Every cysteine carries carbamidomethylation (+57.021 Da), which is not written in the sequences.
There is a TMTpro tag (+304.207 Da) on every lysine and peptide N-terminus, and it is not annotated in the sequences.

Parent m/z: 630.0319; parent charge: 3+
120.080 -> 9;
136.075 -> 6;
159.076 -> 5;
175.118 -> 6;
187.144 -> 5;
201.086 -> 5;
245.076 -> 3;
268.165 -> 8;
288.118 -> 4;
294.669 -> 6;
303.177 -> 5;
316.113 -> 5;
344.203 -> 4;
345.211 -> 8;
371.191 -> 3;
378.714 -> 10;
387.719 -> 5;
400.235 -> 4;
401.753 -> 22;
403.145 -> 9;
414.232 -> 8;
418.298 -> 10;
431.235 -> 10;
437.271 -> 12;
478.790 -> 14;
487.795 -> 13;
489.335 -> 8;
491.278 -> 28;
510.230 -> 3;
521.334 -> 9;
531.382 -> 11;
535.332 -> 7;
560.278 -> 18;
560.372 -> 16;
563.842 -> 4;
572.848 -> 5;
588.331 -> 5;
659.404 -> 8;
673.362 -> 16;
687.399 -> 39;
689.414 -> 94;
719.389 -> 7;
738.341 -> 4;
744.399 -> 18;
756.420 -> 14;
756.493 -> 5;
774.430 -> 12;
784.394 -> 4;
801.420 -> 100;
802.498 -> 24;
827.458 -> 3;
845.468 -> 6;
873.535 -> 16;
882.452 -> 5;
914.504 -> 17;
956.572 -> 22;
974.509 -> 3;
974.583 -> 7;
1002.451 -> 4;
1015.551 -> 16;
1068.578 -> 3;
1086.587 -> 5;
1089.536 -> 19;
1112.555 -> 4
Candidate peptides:
* LAAELATLGALEQQR, 99%
Formula: C76[13C]7H143N21[15N]2O26
From protein: Protein FAM98C (FAM98C, Q17RN3)
Protein's organism: Homo sapiens
Measured neutral mass: 1887.074 Da
Order not fixed by the main ion series: none
Identified fragments: y(7) (801.42); b(4) (689.41); b(5) (802.50); b(7)-H2O (956.57); y(4) (560.28); y(6) (744.40); y(8) (914.50); y(5) (673.36); b(6) (873.54); b(3) (560.37); y(9) (1015.55); b(1) (418.30); y(3) (431.24); b(2) (489.34); b(7) (974.58); y(1) (175.12); internal AE (201.09); y(10) (1086.59); y(2) (303.18); y(7)-NH3 (784.39); internal LEQ (371.19); y(10)-H2O (1068.58)

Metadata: Derived from Homo sapiens. Recorded for this sample: strain: GSC456; material: glioblastoma stem cells; health: glioblastoma; fraction: 04. Cleaved with trypsin. Fragment spectra were generated by HCD and measured on Orbitrap Fusion Lumos.